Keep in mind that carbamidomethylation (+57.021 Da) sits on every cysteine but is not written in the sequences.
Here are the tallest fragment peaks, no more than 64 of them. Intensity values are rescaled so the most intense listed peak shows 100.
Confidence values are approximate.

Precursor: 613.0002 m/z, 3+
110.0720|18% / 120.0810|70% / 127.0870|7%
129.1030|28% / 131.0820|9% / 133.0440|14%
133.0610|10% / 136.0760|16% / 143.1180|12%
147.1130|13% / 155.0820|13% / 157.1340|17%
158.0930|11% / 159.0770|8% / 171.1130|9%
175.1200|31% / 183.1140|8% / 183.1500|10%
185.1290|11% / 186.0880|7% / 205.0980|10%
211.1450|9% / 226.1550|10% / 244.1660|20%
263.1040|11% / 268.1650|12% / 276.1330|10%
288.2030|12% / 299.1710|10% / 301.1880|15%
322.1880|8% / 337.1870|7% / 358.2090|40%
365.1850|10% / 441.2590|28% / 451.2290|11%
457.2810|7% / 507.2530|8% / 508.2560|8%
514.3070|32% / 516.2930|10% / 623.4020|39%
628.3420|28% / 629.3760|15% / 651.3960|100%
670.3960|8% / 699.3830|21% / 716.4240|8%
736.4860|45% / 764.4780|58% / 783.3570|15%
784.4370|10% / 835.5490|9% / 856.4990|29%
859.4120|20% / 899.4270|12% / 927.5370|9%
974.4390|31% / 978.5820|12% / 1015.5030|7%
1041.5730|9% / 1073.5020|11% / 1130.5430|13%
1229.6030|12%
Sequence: RINGPLIVDCANGVGGPK (very likely, 90%)
Monoisotopic mass: 1835.9676 Da
Precursor error: +6.1 ppm
Protein match: Phosphoacetylglucosamine mutase (NCU07458, Q7SD48)
Location: 209-226
Protein's organism: Neurospora crassa
Neutral mass: 1835.979 Da
Marked peaks: {"y1": 147.11, "y2": 244.17, "y3": 301.19, "y4": 358.21, "y5": 457.28, "y6": 514.31, "y7": 628.34, "y8": 699.38, "y9": 859.41, "y10": 974.44, "y11": 1073.50, "b4": 441.26, "b6": 651.40, "b7": 764.48, "b9": 978.58, "y1-H2O": 129.10, "y2-H2O": 226.16, "b2-NH3^2": 127.09, "a6": 623.40, "a7": 736.49, "int GPL": 268.17, "imm. C(cam)": 133.04}

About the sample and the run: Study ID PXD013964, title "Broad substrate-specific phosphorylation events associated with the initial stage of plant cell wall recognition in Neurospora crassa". Species: Neurospora crassa. The sample: strain: FGSC 2489; genotype: wild type; medium: Vogel's salts, pre-grown on 2% sucrose; treatment: D-xylose; dose: 2 mM; time: 2 minute. Proteolysis was carried out with trypsin. Instrument = Q Exactive.